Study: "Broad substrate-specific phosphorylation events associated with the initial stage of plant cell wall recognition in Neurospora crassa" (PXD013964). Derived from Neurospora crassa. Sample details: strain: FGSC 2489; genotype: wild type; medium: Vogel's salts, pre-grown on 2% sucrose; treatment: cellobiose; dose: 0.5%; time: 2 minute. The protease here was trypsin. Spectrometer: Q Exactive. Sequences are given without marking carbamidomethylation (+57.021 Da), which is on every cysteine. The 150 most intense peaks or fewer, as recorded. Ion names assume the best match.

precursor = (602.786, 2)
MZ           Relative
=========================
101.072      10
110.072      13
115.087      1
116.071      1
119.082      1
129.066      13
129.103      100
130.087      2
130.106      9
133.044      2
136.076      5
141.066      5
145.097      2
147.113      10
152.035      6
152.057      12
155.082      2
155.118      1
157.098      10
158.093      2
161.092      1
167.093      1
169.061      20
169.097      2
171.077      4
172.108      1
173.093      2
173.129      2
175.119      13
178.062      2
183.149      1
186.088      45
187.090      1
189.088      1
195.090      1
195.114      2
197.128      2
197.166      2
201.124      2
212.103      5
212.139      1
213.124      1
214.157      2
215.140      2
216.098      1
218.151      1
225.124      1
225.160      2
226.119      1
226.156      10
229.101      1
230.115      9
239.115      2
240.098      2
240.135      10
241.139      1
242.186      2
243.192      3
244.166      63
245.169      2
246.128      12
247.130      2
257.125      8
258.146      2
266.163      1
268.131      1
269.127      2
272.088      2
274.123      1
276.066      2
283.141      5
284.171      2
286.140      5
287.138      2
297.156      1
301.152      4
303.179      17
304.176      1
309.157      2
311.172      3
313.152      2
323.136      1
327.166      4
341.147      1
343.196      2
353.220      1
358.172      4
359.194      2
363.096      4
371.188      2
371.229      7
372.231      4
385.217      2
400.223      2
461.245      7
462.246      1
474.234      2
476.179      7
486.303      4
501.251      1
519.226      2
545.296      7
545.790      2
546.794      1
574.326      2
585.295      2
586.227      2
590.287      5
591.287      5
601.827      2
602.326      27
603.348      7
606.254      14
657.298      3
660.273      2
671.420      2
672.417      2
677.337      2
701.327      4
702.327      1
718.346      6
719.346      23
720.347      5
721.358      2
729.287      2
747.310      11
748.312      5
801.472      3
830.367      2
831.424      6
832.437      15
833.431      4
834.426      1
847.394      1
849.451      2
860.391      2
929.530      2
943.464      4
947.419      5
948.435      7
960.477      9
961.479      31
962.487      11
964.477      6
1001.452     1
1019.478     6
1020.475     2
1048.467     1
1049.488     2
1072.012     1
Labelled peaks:
  147.11 y1 +K
  244.17 y2 +P
  359.19 y3 +D
  519.23 y4 +C
  606.25 y5 +S
  719.35 y6 +L
  847.39 y7 +Q
  948.44 y8 +T
  1019.48 y9 +A
  186.09 b2 +GQ
  257.13 b3 +A
  358.17 b4 +T
  129.10 y1-H2O
  130.09 y1-NH3
  226.16 y2-H2O
  701.33 y6-H2O
  830.37 y7-NH3
  169.06 b2-NH3
  239.12 b3-H2O
  240.10 b3-NH3
  341.15 b4-NH3
  158.09 a2
  283.14 internal QAT-H2O
  301.15 internal QAT
  343.20 internal TQL
  363.10 internal SCD
  476.18 internal LSCD
  101.07 imm. Q
  133.04 imm. C(cam)
  130.11 y1-H2O M+1
  187.09 b2 M+1
  245.17 y2 M+1
  702.33 y6-H2O M+1
  720.35 y6 M+1
  1020.48 y9 M+1
Hits: {"GQATQLSCDPK": "99%"}
Modifications: only the fixed ones
Chemical formula: C48H81N15O19S
Theoretical neutral mass: 1203.5554 Da
Explained intensity: 45%
Cleavages seen: 9 of 10
Protein: WD repeat containing protein 2 (NCU03944, Q7RZB7)